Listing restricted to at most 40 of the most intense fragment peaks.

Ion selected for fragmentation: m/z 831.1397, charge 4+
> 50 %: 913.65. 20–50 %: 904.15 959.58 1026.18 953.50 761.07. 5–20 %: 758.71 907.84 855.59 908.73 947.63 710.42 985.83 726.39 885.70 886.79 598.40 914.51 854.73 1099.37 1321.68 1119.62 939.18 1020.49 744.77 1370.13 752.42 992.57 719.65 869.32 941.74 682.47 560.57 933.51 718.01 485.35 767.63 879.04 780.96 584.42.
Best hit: VFTVHPNLC[Carbamidomethyl]FHYSWVAEDHQGAQHTANR
Certainty: 99%
Next best: none in contention
Molecular formula: C148H209N45O42S | Monoisotopic mass: 3320.5322 Da | Mass error: -0.8 ppm | Intensity explained: 57% | Bonds covered: 15 of 27 | Protein's organism: Homo sapiens | Stretches of unproven order: V1-F2, P6-C9, F10-H11, S13-W14, E17-D18, G21-A22, H24-R28
Peak assignments: 598.40 -> y5 | 726.39 -> y6 | 854.73 -> y8 | 1119.62 -> y10 | 560.57 -> y10++ | 682.47 -> y12++ | 718.01 -> y13++ | 767.63 -> y14++ | 904.15 -> y16++ | 985.83 -> y17++ | 752.42 -> y19+++ | 913.65 -> y23+++ | 959.58 -> y24+++ | 992.57 -> y25+++ | 1026.18 -> y26+++ | 584.42 -> b5 | 780.96 -> b19+++ | 758.71 -> b12++ or y14-H2O++

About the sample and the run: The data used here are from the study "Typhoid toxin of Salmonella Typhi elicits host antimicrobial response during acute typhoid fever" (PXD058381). Source organism: Homo sapiens. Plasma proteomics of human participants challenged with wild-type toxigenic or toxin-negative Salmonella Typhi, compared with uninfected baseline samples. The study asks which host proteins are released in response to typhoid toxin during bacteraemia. Conditions of this sample: material: blood plasma, immunodepleted of 14 abundant proteins. Enzyme used for proteolysis: trypsin. Recorded with CID fragmentation (instrument: LTQ Orbitrap Elite). Fragment tolerance: 0.5 m/z.